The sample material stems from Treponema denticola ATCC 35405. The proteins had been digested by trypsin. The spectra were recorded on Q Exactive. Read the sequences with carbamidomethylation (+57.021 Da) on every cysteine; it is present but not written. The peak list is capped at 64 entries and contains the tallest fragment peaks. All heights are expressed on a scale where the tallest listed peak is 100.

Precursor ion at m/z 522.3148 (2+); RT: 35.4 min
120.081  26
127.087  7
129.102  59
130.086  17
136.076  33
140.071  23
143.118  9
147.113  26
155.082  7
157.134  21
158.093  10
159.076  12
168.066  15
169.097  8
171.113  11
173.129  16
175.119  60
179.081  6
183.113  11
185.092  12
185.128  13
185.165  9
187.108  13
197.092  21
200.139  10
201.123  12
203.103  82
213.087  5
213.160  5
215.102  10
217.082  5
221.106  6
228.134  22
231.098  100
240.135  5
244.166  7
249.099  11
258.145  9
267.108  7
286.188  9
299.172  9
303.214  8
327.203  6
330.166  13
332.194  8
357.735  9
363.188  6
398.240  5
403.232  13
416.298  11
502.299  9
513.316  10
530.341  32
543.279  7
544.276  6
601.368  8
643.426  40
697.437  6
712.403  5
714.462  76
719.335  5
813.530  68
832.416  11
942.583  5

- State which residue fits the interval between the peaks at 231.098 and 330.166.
  Measured gap 99.068 versus residue mass 99.068: a match to valine (V).

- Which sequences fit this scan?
  #1 TEVALNIKR - 0.99

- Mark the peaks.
  - 143.118: internal VA-CO
- 157.134: internal AL-CO
- 158.093: y1-NH3
- 171.113: internal VA
- 175.119: y1
- 185.128: internal AL
- 200.139: internal LN-CO
- 203.103: a2
- 213.087: b2-H2O
- 228.134: internal LN
- 231.098: b2
- 286.188: y2-NH3
- 299.172: internal ALN
- 303.214: y2
- 330.166: b3
- 357.735: y6^2
- 398.240: internal VALN
- 416.298: y3
- 530.341: y4
- 643.426: y5
- 697.437: y6-NH3
- 714.462: y6
- 813.530: y7